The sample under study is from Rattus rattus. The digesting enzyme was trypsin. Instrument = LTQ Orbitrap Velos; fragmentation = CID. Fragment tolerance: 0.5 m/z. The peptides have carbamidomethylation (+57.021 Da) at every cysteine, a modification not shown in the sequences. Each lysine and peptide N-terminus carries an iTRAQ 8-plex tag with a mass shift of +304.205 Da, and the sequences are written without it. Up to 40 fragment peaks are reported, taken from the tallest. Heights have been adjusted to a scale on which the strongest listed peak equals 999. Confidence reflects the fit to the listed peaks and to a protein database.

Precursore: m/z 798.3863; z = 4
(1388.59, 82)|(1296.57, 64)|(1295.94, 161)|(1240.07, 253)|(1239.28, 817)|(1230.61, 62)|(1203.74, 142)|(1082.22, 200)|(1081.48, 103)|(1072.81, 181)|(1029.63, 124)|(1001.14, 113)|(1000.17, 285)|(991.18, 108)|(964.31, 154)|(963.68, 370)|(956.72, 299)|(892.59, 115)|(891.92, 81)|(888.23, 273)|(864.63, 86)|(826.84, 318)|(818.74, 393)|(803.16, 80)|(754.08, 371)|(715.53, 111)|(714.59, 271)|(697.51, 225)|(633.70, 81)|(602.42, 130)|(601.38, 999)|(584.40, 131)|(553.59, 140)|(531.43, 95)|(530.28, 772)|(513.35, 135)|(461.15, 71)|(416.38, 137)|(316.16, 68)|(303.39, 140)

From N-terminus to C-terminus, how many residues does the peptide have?
24 residues in total.

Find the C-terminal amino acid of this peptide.
R, that is, arginine.

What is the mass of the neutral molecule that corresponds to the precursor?
With 1.00728 as the proton mass, (m/z − 1.00728) × 4 = 3189.516 Da.

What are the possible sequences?
#1 AHFFLGQCQLEM[+15.9949]ESYDEAIANLQR: confident

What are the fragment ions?
y2 303.39
y3 416.38
b5++ 461.15
b2 513.35
y4 530.28
y4 iso1 531.43
b7++ 553.59
y5-NH3 584.40
y5 601.38
y5 iso1 602.42
b8++ 633.70
y6-NH3 or b9++ 697.51
y6 714.59
y6 iso1 715.53
b10++ 754.08
b11++ 818.74
b12++ 891.92
b13++ 956.72
y16++ 963.68
b14-H2O++ 991.18
b14++ 1000.17
y9 1029.63
b15-H2O++ 1072.81
b15++ 1081.48
b17++ 1203.74
b18++ 1239.28
b19++ 1295.94
b21++ 1388.59

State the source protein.
E3 ubiquitin-protein ligase CHIP (Stub1, A6HD62, Rattus norvegicus), residues 97 to 120.

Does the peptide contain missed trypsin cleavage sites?
None were missed.